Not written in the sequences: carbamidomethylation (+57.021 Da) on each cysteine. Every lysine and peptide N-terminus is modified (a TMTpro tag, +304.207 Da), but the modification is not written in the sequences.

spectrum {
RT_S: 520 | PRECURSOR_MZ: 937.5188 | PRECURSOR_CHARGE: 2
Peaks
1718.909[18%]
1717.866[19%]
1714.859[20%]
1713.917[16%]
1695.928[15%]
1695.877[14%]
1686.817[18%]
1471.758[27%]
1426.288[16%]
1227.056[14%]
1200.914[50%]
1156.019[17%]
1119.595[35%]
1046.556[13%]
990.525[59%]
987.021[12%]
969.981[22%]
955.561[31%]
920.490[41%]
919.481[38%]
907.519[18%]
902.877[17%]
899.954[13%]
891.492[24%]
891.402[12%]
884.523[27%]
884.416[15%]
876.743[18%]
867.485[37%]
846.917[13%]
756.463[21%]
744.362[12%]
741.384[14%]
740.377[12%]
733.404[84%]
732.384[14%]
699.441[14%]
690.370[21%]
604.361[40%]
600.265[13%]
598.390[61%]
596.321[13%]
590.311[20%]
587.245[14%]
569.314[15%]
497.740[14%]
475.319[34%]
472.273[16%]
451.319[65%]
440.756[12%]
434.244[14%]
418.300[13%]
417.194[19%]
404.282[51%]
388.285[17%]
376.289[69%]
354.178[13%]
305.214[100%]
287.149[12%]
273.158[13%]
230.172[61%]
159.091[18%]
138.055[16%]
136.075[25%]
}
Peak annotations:
| m/z | ion |
|---|---|
| 451.319 | y1 +K |
| 598.390 | y2 +F |
| 699.441 | y3 +T |
| 756.463 | y4 +G |
| 884.523 | y5 +Q |
| 955.561 | y6 +A |
| 404.282 | b1 +V |
| 475.319 | b2 +A |
| 604.361 | b3 +E |
| 733.404 | b4 +E |
| 919.481 | b5 +W |
| 990.525 | b6 +A |
| 867.485 | y5-NH3 |
| 434.244 | y5-NH3++ |
| 376.289 | a1 |
| 891.492 | a5 |
| 159.091 | immonium W |
| 305.214 | whole tag |
| 920.490 | b5 M+1 |
Assignment: VAEEWAQGTFK
Estimated confidence: 0.99
Modifications: only the fixed ones
Formula: C74[13C]14H134N16[15N]4O24
Calculated mass: 1873.0231 Da
Precursor error: -0.0 ppm
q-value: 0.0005
Protein: Argininosuccinate lyase (ASL, P04424)
Residues: 70-80
Organism: Homo sapiens
Residues the ladder does not order: none

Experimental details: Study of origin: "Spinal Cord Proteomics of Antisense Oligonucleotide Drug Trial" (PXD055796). Sample origin: Homo sapiens. Protein cleavage by trypsin. MS/MS on Orbitrap Astral, fragmentation by HCD.